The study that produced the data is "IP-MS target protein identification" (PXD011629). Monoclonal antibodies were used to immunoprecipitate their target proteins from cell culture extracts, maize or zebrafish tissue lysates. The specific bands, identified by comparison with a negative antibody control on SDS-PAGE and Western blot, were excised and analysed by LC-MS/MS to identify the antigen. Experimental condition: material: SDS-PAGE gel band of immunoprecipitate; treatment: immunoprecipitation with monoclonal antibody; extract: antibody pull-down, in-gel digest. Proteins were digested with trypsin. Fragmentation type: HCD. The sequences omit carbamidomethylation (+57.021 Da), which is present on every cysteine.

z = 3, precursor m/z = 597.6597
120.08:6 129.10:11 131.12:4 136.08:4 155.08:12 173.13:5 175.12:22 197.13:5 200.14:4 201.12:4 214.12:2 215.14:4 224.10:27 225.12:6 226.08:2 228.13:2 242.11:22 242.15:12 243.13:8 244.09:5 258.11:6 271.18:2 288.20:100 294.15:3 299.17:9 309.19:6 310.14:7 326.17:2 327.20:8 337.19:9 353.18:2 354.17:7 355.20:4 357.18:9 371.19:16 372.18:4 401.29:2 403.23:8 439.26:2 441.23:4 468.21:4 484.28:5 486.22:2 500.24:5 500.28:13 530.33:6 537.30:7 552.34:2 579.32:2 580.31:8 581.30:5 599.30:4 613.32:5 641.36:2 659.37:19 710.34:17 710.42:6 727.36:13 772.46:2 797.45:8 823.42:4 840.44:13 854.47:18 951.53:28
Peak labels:
int. PG	155.08
int. SL-28	173.13
y1	175.12
int. NL-28	200.14
int. SL	201.12
int. EL-28	215.14
int. PGS-18	224.10
b2-17	225.12
int. EN-18	226.08
int. NL	228.13
int. PGS	242.11
b2	242.15
int. EL	243.13
int. EN	244.09
int. QE	258.11
y2-17	271.18
y2	288.20
y5(2+)	299.17
int. PPD	310.14
int. PDL	326.17
b3-18	353.18
b3-17	354.17
int. LPGS	355.20
int. LEN	357.18
b3	371.19
int. ELE	372.18
y3	403.23
b4	484.28
int. ELEN	486.22
int. QELE	500.24
y4	500.28
y5-18	579.32
y5-17	580.31
b5	613.32
b6-17	710.34
y6	710.42
b6	727.36
y7	797.45
b7-17	823.42
b7	840.44
y8	854.47
y9	951.53
Likeliest peptide: IQELENLPGSLPPDLR - 99%
Mods: none | Monoisotopic mass: 1789.9574 Da | Matched intensity: 80% | Backbone bonds with an ion: 14 of 15 | Neutral mass: 1789.957 Da